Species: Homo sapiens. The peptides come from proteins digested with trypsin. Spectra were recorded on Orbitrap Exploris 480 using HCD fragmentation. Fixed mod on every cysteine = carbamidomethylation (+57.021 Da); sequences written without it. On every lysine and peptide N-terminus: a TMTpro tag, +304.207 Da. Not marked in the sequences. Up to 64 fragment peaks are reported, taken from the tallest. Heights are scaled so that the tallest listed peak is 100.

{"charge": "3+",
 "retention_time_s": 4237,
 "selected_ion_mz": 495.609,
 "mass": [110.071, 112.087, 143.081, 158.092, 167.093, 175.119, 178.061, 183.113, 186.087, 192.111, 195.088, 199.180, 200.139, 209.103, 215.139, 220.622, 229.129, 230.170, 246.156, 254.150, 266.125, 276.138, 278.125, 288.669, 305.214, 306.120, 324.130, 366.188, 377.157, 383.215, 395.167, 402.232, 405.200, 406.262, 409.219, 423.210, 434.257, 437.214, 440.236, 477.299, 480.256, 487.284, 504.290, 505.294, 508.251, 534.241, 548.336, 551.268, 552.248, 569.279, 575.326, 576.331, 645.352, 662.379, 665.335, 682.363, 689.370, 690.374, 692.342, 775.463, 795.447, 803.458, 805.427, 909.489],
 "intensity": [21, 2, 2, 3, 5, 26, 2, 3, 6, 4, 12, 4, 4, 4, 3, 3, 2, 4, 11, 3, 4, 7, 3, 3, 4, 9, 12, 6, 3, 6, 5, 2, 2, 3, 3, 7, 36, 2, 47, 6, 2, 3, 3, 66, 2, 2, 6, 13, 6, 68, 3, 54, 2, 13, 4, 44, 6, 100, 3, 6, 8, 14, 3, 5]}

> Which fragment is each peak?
[(175.119, "y1 +R"), (246.156, "y2 +A"), (383.215, "y3 +H"), (192.111, "y3^2"), (440.236, "y4 +G"), (220.622, "y4^2"), (569.279, "y5 +E"), (682.363, "y6 +L"), (795.447, "y7 +L"), (909.489, "y8 +N"), (434.257, "b1 +E"), (505.294, "b2 +A"), (576.331, "b3 +A"), (690.374, "b4 +N"), (803.458, "b5 +L"), (158.092, "y1-17"), (229.129, "y2-17"), (366.188, "y3-17"), (423.210, "y4-17"), (551.268, "y5-18"), (552.248, "y5-17"), (276.138, "y5-18^2"), (665.335, "y6-17"), (487.284, "b2-18"), (406.262, "a1"), (477.299, "a2"), (548.336, "a3"), (662.379, "a4"), (775.463, "a5"), (143.081, "internal-AA"), (167.093, "internal-GH-28"), (186.087, "internal-AN"), (195.088, "internal-GH"), (209.103, "internal-HA"), (266.125, "internal-GHA"), (306.120, "internal-EGH-18"), (324.130, "internal-EGH"), (395.167, "internal-EGHA"), (437.214, "internal-LEGH"), (110.071, "Imm-H"), (112.087, "Imm-R-17"), (305.214, "intact tag")]

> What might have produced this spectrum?
EAANLLEGHAR
Est. probability: 0.99

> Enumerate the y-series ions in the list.
y1, y2, y3, y4, y5, y6, y7 and y8.

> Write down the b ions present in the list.
b1, b2, b3, b4 and b5.

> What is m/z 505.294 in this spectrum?
The peak at m/z 505.294 belongs to b2, i.e. the first 2 residues (EA), charge 1+.